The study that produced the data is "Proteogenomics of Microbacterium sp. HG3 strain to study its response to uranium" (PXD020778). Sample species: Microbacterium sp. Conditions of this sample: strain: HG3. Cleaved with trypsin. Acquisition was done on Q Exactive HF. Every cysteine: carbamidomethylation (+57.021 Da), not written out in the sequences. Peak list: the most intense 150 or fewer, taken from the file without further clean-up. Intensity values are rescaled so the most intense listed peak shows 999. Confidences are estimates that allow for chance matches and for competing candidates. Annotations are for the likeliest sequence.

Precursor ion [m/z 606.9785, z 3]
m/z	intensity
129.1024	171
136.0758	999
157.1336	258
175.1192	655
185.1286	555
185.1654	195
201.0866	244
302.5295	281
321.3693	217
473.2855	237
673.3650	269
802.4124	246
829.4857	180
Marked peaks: 175.1192: y1 +R, 473.2855: y5, 673.3650: y7 +AE, 802.4124: y8 +E, 185.1286: b2 +AL, 157.1336: a2, 201.0866: AE internal, 136.0758: immonium Y
Top hit: ALAELDAAYVEAEAAGVR
Reliability: strong
Lower-ranked matches: none
Modifications: none
Formula: C79H127N21O28
Explained intensity: 77%
Cleavages seen: 5 of 17
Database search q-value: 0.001
Neutral mass: 1817.914 Da